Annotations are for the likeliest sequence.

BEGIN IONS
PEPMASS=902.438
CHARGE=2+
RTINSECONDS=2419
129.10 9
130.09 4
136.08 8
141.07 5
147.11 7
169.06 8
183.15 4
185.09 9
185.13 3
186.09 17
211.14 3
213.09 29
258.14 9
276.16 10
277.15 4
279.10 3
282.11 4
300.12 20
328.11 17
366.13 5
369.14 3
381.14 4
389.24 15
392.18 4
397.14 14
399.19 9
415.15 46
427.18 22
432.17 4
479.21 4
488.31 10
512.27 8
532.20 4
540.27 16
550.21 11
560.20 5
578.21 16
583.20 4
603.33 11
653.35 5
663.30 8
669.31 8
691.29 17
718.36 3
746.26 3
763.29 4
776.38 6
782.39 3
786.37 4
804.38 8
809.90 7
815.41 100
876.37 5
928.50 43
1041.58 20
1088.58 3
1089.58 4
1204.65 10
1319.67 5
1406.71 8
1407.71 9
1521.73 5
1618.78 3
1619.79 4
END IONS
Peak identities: y1 +K = 147.11; y2 +E = 276.16; y3 +I = 389.24; y4 +V = 488.31; y5 +D = 603.33; y6 +D = 718.36; y7 +P = 815.41; y8 +L = 928.50; y9 +L = 1041.58; y10 +Y = 1204.65; y11 +D = 1319.67; y12 +S = 1406.71; y13 +D = 1521.73; y14 +P = 1618.78; y14++ = 809.90; b2 +AN = 186.09; b7 = 763.29; b8 +L = 876.37; y1-H2O = 129.10; y1-NH3 = 130.09; y2-H2O = 258.14; b2-NH3 = 169.06; b4-NH3 = 381.14; b6-NH3 = 583.20; b7-NH3 = 746.26; int. LP-CO = 183.15; int. PD-CO = 185.09; int. LP = 211.14; int. PD = 213.09; int. YL = 277.15; int. DY = 279.10; int. PDS-H2O = 282.11; int. PDS = 300.12; int. PDD = 328.11; int. SDY = 366.13; int. DYL = 392.18; int. PDSD = 415.15; int. PDDV = 427.18; int. SDYL = 479.21; int. PDDVI = 540.27; int. PDSDY = 578.21; int. PDDVIE = 669.31; int. PDSDYL = 691.29; immonium Y = 136.08; y12 13C = 1407.71; y14 13C = 1619.79
Leading candidate: ANPDSDYLLPDDVIEK
P(correct): 99%
Mods: none
Formula: C79H122N18O30
Calculated monoisotopic mass: 1802.8574 Da
Explained intensity: 84%
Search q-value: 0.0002
Taxon: Roseburia intestinalis
Residues whose order the peaks leave open: A1-N2

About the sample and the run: Origin (species): Roseburia intestinalis L1-82. Sample conditions: strain: L1-82; genome: PRJNA30005; medium: YCFA with 0.5% acetylated galactoglucomannan; time: mid-exponential phase. Digestion: trypsin. Measured on Q Exactive (HCD).